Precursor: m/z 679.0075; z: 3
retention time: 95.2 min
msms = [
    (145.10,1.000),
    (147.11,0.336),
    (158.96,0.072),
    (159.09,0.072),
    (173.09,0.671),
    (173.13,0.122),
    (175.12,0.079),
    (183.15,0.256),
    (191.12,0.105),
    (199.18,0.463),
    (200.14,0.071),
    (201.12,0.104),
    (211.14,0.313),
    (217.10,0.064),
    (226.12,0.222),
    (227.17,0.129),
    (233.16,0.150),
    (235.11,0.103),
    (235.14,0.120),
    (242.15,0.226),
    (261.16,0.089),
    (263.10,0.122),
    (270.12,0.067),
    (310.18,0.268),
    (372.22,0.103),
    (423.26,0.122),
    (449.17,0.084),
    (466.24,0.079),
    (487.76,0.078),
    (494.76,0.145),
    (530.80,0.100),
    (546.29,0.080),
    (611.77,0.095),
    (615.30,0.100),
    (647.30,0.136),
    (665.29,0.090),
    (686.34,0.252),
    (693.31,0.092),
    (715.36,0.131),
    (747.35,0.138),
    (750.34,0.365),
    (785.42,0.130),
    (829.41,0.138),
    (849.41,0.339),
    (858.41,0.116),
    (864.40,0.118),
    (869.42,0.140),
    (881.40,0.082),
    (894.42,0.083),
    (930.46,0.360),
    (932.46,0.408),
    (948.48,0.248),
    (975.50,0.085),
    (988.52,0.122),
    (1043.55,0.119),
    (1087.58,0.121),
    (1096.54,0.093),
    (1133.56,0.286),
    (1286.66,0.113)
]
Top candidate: TAFDADKDKITNYELYK, secure
Error: +3.0 ppm; Backbone bonds with an ion: 9 of 16; Protein match: Protein EMP47 (EMP47, P43555); Taxon: Saccharomyces cerevisiae
Peak identities:
145.10,a2
147.11,y1
173.09,b2
310.18,y2
372.22,internal-KDK
423.26,y3
449.17,internal-FDAD
715.36,y5
829.41,y6
849.41,y14-H2O^2+
930.46,y7
1043.55,y8
1286.66,y10

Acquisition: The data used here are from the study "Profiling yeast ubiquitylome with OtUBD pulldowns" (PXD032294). The origin of the sample is Saccharomyces cerevisiae. The peptides come from proteins digested with trypsin. Spectra were acquired on Q Exactive.